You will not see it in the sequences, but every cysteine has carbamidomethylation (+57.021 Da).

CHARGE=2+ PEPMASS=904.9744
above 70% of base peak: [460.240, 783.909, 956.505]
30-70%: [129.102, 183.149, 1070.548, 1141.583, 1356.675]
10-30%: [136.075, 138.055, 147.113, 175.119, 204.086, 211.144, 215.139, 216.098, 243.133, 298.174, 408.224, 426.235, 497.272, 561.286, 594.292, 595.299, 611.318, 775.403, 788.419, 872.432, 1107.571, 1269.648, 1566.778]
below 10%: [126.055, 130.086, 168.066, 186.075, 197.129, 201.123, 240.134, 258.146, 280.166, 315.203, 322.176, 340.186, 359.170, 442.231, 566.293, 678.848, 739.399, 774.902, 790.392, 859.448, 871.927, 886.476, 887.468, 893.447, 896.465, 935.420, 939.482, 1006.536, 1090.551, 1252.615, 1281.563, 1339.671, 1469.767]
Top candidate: EIPLSQANPANLTPSEK (0.99)
Formula: C78H129N21O28
Precursor mass error: +1.5 ppm
Cleavages seen: 12 of 16
Precursor neutral mass: 1807.934 Da
Residues whose order the peaks leave open: E1-I2, N11-L12, P14-E16
Matched peaks:
129.10	y1-H2O
130.09	y1-NH3
147.11	y1
183.15	int(IP-CO)
201.12	int(LS)
211.14	int(IP)
215.14	a2
216.10	int(SQ)
243.13	b2
258.15	y2-H2O
280.17	int(PLS-H2O)
298.17	int(PLS)
322.18	b3-H2O
340.19	b3
426.24	int(PLSQ)
442.23	y4-H2O
460.24	y4
497.27	int(PLSQA)
561.29	y5
611.32	int(PLSQAN)
678.85	y13^2+
739.40	b7
774.90	y15-H2O^2+
775.40	y15-NH3^2+
783.91	y15^2+
788.42	y7
859.45	y8
896.47	precursor-NH3^2+
939.48	y9-NH3
956.51	y9
1070.55	y10
1141.58	y11
1252.62	y12-NH3
1269.65	y12
1356.68	y13
1469.77	y14

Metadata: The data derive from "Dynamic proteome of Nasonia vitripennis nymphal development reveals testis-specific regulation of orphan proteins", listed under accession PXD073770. organism=Nasonia vitripennis. The peptides come from proteins digested with trypsin. Spectra from Q Exactive HF.